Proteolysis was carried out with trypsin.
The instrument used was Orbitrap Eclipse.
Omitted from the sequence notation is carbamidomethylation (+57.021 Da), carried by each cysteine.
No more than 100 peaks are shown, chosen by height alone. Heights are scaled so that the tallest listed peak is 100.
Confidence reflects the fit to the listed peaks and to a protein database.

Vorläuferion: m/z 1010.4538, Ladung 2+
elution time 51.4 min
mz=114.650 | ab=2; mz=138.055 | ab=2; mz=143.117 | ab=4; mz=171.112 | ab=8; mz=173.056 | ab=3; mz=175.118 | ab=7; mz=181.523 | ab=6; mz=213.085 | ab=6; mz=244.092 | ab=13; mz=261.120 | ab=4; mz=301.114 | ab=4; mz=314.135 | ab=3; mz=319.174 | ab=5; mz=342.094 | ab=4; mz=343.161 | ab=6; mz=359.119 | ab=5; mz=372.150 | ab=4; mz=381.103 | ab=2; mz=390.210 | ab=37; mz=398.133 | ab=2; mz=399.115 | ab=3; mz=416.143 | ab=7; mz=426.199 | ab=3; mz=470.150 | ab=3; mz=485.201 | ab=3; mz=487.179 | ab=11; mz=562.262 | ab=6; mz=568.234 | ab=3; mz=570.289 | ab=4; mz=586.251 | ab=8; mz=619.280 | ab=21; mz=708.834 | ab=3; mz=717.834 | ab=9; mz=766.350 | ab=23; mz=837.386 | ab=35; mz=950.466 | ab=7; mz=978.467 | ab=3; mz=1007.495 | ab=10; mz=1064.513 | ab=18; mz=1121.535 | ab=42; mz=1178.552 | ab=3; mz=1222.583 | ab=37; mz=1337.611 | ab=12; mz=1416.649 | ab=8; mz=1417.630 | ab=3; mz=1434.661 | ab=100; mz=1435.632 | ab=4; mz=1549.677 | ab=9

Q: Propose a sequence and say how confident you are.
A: VAGDQDPDTGGGIAFGGDAGSR
Confidence: 99%

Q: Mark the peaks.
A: 143.117 -> a2 | 171.112 -> b2 | 173.056 -> internal GD | 175.118 -> y1 | 213.085 -> internal DP | 244.092 -> internal DQ | 301.114 -> internal GDQ | 314.135 -> internal PDT | 319.174 -> y3 | 343.161 -> b4 | 359.119 -> internal DQD | 372.150 -> internal AGDQ | 390.210 -> y4 | 416.143 -> internal GDQD | 485.201 -> internal PDTGGG | 562.262 -> y6 | 568.234 -> b6-H2O | 586.251 -> b6 | 619.280 -> y7 | 708.834 -> y16-H2O(2+) | 717.834 -> y16(2+) | 766.350 -> y8 | 837.386 -> y9 | 950.466 -> y10 | 1007.495 -> y11 | 1064.513 -> y12 | 1121.535 -> y13 | 1222.583 -> y14 | 1337.611 -> y15 | 1416.649 -> y16-H2O | 1417.630 -> y16-NH3 | 1434.661 -> y16 | 1549.677 -> y17

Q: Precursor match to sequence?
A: The m/z calculates to 1010.4538, so the error is 0.0 ppm.

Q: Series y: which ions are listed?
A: y1, y3, y4, y6, y7, y8, y9, y10, y11, y12, y13, y14, y15, y16 and y17.